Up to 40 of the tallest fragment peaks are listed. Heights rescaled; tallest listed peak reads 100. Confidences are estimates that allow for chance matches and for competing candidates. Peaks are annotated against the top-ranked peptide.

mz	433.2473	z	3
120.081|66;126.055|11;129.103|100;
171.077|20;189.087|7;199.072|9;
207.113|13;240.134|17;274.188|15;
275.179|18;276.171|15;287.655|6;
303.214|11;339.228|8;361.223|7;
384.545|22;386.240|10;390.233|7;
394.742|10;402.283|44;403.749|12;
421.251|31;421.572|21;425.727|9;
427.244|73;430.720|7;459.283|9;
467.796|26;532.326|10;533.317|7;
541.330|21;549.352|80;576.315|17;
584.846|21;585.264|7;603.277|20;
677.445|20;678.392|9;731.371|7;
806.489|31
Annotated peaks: y2 303.214 | y3 402.283 | y4 549.352 | y4++ 275.179 | y5 677.445 | y5++ 339.228 | y6 806.489 | y6++ 403.749 | y7++ 467.796 | y8++ 541.330 | y8+++ 361.223 | y9++ 584.846 | y9+++ 390.233 | b9++ 576.315 | y1-H2O 129.103 | y4-NH3 532.326 | y6-H2O++ 394.742 | y7-NH3++ 459.283 | b2-H2O 199.072 | b5-H2O 603.277 | b6-H2O 731.371 | a2 189.087 | parent-H2O+++ 427.244 | int(FK) 276.171 | int(KEK) 386.240 | immonium F 120.081
Top hit: ESFKEKFVRK
Probability: 0.99
Mods: none | Precursor error: +0.8 ppm | Protein: HIG1 domain family member 2A, mitochondrial (HIGD2A, Q9BW72) | Order not shown by the fragments: none

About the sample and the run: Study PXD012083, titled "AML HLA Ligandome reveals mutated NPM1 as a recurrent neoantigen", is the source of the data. The biological source of the sample is Homo sapiens. The sample: clinical group: acute myeloid leukemia; extract: HLA-bound peptides (immunoprecipitation). Which protease was used? None; the peptides were measured undigested. Fragmentation | HCD.